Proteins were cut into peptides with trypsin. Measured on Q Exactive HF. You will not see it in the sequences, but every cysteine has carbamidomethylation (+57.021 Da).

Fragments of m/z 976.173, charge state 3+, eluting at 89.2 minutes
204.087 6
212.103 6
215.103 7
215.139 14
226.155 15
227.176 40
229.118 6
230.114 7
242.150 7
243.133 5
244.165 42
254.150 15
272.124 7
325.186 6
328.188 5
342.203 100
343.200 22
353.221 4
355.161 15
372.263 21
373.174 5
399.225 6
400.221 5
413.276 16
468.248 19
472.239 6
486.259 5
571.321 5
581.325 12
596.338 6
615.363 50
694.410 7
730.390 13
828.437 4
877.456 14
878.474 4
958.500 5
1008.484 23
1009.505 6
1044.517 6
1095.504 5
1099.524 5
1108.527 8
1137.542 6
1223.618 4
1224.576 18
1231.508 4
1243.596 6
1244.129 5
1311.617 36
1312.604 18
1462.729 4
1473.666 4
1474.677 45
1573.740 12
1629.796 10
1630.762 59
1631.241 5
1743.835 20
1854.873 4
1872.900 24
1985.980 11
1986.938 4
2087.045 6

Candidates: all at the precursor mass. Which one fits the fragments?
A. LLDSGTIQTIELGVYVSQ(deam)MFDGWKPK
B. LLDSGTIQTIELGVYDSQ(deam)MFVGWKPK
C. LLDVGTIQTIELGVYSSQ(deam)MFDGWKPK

C.

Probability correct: 99%
Fragment annotation: 212.103 [int QT-H2O], 215.103 [int DV], 215.139 [int TI], 226.155 [y2-H2O], 227.176 [b2], 229.118 [int LD], 230.114 [int QT], 242.150 [int IQ], 243.133 [int IE], 244.165 [y2], 272.124 [int DVG], 325.186 [int TIQ-H2O], 328.188 [int LDV], 342.203 [b3], 343.200 [int TIQ], 372.263 [y3], 373.174 [int DVGT], 399.225 [int ELGV], 400.221 [int GTIQ], 472.239 [int QTIE], 581.325 [b6-H2O], 615.363 [y5], 694.410 [b7-H2O], 730.390 [y6], 877.456 [y7], 1008.484 [y8], 1099.524 [y19-NH3(2+)], 1137.542 [y9], 1224.576 [y10], 1243.596 [y22(2+)], 1311.617 [y11], 1474.677 [y12], 1573.740 [y13], 1630.762 [y14], 1743.835 [y15], 1854.873 [y16-H2O], 1872.900 [y16], 1985.980 [y17], 2087.045 [y18]